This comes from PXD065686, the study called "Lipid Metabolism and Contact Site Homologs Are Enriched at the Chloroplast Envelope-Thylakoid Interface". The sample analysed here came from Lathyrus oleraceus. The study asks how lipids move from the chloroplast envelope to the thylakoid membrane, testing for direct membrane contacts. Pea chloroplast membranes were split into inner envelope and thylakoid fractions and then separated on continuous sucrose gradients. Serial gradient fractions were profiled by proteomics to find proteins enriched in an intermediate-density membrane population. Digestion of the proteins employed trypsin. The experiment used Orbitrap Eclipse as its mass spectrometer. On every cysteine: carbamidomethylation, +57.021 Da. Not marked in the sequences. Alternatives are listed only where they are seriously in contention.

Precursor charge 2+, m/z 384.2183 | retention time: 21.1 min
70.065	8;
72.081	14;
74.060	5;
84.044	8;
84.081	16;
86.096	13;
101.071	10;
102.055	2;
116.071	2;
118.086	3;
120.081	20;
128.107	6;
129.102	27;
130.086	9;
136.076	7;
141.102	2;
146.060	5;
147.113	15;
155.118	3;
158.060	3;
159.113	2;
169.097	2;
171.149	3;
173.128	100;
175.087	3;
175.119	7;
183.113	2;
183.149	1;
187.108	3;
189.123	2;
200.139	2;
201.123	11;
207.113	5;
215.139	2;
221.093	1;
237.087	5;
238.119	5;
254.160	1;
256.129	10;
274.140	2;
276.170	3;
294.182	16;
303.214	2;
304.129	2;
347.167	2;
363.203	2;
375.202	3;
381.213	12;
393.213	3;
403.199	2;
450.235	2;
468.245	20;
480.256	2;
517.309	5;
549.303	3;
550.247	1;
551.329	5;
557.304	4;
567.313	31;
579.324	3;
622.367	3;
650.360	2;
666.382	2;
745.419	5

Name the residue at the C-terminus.
Lysine (K).

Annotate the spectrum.
173.128 [a2]; 567.313 [y5]; 129.102 [y1-H2O]; 120.081 [Imm-F]; 468.245 [y4]; 294.182 [y2]; 84.081 [Imm-K-NH3]; 147.113 [y1]; 72.081 [Imm-V]; 381.213 [y3]; 201.123 [b2]; 256.129 [VSS-H2O internal]; 130.086 [y1-NH3]; 74.060 [a1]; 276.170 [y2-H2O]; 549.303 [y5-H2O]; 187.108 [VS internal]; 666.382 [y6]; 450.235 [y4-H2O]; 159.113 [VS-CO internal]; 363.203 [y3-H2O]; 169.097 [VS-H2O internal]; 274.140 [VSS internal]; 183.113 [b2-H2O]

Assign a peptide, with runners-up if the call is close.
TVVSSFK 0.99